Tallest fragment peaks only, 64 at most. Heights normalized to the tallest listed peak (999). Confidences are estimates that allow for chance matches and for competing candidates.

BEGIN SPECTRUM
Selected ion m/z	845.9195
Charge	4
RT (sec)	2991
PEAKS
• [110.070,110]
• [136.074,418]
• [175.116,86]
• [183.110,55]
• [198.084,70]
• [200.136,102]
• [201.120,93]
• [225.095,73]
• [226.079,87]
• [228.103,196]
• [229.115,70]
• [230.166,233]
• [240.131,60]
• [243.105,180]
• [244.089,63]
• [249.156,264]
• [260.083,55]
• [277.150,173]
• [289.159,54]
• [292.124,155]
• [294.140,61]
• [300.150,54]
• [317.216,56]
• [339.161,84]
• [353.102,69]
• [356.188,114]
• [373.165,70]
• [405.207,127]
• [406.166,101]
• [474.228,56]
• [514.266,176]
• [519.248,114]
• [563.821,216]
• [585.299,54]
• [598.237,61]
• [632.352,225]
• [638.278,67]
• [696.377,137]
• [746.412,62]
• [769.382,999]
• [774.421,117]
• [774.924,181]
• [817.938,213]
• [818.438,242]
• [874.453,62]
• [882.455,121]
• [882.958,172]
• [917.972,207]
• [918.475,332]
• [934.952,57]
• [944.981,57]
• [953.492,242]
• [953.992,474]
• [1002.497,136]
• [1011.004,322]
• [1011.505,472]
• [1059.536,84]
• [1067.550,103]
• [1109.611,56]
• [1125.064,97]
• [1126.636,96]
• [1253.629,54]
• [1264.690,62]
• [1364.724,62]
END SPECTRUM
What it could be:
  IYQNIQDGSLDLDAAESGVQHK(tmt)PSAPQGGR (prob. 99%)
PTMs: a TMT 6/10/11-plex tag on K22
Bond coverage: 20 of 29
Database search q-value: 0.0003
From protein: Ras-related protein Rab-14 (Rab14, Q50HX0)
Neutral mass: 3379.649 Da
Residues whose order the peaks leave open: I1-Y2, I5-D7, G8-L10, G18-V19, P23-S24, P26-Q27
Annotated peaks:
110.070  imm. H
136.074  imm. Y
175.116  y1+
183.110  int(SL-H2O)
201.120  int(SL)
229.115  int(LD)
230.166  intact tag
243.105  int(QN)
244.089  int(QD)
249.156  a2+
260.083  int(DGS)
277.150  b2+
289.159  y3+
292.124  int(YQ)
300.150  int(LDA)
356.188  int(QNI)
373.165  int(DGSL)
405.207  b3+
406.166  int(YQN)
514.266  y5+
519.248  b4+
563.821  y9++
585.299  y6+
632.352  y10++
696.377  y11++
769.382  y8+
774.421  y13++
774.924  y13++ iso1
817.938  y14++
818.438  y14++ iso1
882.455  y15++
882.958  y15++ iso1
917.972  y16++
918.475  y16++ iso1
944.981  y17-NH3++
953.492  y17++
953.992  y17++ iso1
1002.497  y18-NH3++
1011.004  y18++
1011.505  y18++ iso1
1067.550  y19++
1109.611  y9-NH3+
1125.064  y20++
1126.636  y9+
1253.629  y23++

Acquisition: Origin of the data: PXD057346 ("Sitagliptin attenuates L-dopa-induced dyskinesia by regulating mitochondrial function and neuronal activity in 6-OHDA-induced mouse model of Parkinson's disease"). organism=Mus musculus. Conditions of this sample: run type: fraction series; material: striatum; mixed conditions: vehicle + L-dopa and sitagliptin + L-dopa; fraction: fraction 09. The protease used was trypsin. Tandem mass spectra were obtained on Orbitrap Exploris 240 by means of HCD fragmentation.